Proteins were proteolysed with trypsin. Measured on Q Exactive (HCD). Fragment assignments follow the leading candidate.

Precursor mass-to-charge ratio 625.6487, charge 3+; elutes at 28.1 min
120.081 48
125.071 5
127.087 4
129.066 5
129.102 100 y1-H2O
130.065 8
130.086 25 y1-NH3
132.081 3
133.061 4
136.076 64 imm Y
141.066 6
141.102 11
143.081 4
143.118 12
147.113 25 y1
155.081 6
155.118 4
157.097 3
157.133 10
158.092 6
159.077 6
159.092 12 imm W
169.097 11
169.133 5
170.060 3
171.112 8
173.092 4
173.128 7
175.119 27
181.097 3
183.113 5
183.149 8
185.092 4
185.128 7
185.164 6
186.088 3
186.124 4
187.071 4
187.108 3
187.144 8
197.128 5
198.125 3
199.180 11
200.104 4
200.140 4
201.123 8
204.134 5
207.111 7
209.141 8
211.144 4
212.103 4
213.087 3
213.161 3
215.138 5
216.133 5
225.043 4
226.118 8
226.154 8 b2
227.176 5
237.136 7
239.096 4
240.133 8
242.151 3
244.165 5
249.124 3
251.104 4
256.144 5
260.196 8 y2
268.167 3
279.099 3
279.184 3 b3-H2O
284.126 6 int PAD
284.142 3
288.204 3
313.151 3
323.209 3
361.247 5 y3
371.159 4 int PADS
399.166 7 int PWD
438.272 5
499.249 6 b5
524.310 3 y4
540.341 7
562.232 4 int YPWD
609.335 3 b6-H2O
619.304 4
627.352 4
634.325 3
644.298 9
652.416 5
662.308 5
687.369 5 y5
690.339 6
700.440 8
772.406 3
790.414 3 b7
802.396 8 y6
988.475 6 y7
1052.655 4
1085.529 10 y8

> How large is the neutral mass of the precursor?
The neutral mass is 1873.924 Da, from (m/z − 1.00728) × 3.

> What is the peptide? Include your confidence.
1. KPADSKYPWDYYTIK: 99%